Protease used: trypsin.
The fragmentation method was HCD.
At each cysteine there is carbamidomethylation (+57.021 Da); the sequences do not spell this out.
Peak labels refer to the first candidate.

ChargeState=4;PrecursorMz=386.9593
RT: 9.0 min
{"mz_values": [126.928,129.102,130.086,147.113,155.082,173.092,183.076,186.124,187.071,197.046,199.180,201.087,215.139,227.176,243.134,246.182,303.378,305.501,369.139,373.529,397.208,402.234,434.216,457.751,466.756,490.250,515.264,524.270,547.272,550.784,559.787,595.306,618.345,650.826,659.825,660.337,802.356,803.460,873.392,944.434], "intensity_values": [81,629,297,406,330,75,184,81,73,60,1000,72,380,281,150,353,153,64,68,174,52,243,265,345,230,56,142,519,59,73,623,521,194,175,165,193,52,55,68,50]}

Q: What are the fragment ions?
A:
147.113  y(1) +K
246.182  y(2) +V
490.250  y(4) +DE
618.345  y(5) +K
803.460  y(7) +GK
402.234  y(7)++
466.756  y(8)++ +E
524.270  y(9)++ +D
559.787  y(10)++ +A
373.529  y(10)+++
595.306  y(11)++ +A
397.208  y(11)+++
659.825  y(12)++ +E
227.176  b(2) +LL
129.102  y(1)-H2O
130.086  y(1)-NH3
457.751  y(8)-H2O++
515.264  y(9)-H2O++
550.784  y(10)-H2O++
650.826  y(12)-H2O++
199.180  a(2)
173.092  internal EA-CO
183.076  internal EA-H2O
186.124  internal GK
187.071  internal AD
201.087  internal EA
215.139  internal LE-CO
243.134  internal LE

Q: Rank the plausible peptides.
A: LLEAADEGKKDEVK (confident)

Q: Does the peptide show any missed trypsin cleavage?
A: Yes, 2; the enzyme did not cut after K9 and K10.

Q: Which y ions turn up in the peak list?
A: y1, y2, y4, y5, y7, y8, y9, y10, y11 and y12.